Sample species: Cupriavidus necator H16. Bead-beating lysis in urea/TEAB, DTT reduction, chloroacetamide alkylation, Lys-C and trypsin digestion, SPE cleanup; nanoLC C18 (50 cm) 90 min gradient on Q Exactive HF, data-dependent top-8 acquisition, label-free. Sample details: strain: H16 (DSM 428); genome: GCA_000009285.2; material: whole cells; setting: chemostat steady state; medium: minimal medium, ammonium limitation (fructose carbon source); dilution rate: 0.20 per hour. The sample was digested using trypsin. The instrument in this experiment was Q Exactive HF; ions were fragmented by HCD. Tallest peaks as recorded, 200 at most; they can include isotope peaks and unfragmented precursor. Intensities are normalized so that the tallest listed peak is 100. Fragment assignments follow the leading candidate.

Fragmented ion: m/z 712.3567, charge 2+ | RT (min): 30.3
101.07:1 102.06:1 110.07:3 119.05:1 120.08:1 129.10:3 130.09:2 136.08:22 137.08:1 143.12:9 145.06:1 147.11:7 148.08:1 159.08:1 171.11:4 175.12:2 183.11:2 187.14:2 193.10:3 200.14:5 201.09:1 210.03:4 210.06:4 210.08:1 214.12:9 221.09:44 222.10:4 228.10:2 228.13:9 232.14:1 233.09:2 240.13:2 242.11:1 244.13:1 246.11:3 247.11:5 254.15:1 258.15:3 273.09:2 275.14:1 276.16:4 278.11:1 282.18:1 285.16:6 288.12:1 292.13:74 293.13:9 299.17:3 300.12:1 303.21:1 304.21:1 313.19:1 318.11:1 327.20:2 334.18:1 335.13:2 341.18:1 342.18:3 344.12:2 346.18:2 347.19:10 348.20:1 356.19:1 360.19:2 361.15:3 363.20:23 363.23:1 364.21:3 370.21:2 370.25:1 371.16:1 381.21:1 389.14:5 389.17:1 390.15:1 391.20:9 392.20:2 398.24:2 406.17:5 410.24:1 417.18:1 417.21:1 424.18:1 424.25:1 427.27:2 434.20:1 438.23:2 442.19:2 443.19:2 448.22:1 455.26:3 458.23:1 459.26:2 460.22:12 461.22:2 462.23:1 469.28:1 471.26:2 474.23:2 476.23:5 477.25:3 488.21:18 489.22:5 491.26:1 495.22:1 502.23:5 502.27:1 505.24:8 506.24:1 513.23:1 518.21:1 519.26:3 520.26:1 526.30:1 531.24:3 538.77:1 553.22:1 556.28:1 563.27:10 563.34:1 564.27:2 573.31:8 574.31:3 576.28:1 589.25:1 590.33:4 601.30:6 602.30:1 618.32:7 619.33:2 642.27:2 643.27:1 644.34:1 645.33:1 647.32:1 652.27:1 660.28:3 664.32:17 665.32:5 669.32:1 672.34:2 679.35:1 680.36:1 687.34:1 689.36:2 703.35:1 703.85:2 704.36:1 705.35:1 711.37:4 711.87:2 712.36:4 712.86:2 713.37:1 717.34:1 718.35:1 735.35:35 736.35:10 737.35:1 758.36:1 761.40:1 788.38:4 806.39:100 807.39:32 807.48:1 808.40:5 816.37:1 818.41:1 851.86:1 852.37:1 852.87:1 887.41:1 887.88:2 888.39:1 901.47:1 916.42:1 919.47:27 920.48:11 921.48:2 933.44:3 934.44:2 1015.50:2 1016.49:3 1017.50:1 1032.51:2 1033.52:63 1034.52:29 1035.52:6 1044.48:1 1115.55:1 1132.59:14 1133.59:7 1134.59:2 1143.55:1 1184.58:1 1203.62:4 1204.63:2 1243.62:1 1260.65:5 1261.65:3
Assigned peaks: 102.06 is Imm-E; 129.10 is y1-H2O; 130.09 is y1-NH3; 136.08 is Imm-Y; 137.08 is Imm-Y+i; 143.12 is AV-CO internal; 147.11 is y1; 171.11 is AV internal; 193.10 is a2; 200.14 is NI-CO internal; 201.09 is EA internal; 214.12 is VN internal; 221.09 is b2; 222.10 is b2+i; 228.13 is NI internal; 244.13 is AAT internal; 258.15 is y2-H2O; 276.16 is y2; 285.16 is AVN internal; 288.12 is SEA internal; 292.13 is b3; 293.13 is b3+i; 299.17 is NIA internal; 327.20 is VNI internal; 342.18 is GAVN internal; 347.19 is y3; 348.20 is y3+i; 363.20 is a4; 364.21 is a4+i; 370.21 is NIAA internal; 389.17 is ATSE internal; 391.20 is b4; 392.20 is b4+i; 398.24 is AVNI internal; 458.23 is y4-H2O; 476.23 is y4; 477.25 is a5; 488.21 is b5-NH3; 489.22 is b5-NH3+i; 505.24 is b5; 506.24 is b5+i; 563.27 is y5; 564.27 is y5+i; 590.33 is a6; 601.30 is b6-NH3; 602.30 is b6-NH3+i; 618.32 is b6; 619.33 is b6+i; 664.32 is y6; 665.32 is y6+i; 672.34 is b7-NH3; 689.36 is b7; 703.35 is p-H2O^2; 703.85 is p-NH3^2; 712.36 is p^2; 712.86 is p^2+i; 713.37 is p^2+2i; 717.34 is y7-H2O; 718.35 is y7-H2O+i; 735.35 is y7; 736.35 is y7+i; 737.35 is y7+2i; 788.38 is y8-H2O; 806.39 is y8; 807.39 is y8+i; 808.40 is y8+2i; 901.47 is y9-H2O; 919.47 is y9; 920.48 is y9+i; 921.48 is y9+2i; 1015.50 is y10-H2O; 1016.49 is y10-NH3; 1017.50 is y10-NH3+i; 1033.52 is y10; 1034.52 is y10+i; 1035.52 is y10+2i; 1115.55 is y11-NH3; 1132.59 is y11; 1133.59 is y11+i; 1134.59 is y11+2i; 1203.62 is y12; 1204.63 is y12+i; 1243.62 is y13-NH3; 1260.65 is y13; 1261.65 is y13+i
Candidate: YGAVNIAATSEAEK
ID confidence: 0.99
Alternative assignments: nothing close
Modifications: none | Elemental formula: C61H98N16O23 | Calculated monoisotopic mass: 1422.6991 Da | Mass error: -0.2 ppm | Intensity explained: 81% | Backbone bonds with an ion: 13 of 13 | Protein match: Phosphoserine aminotransferase (serC, Q0KDI3) | Protein positions: 147-160 | Organism: Cupriavidus necator | Observed mass: 1422.699 Da | Stretches of unproven order: none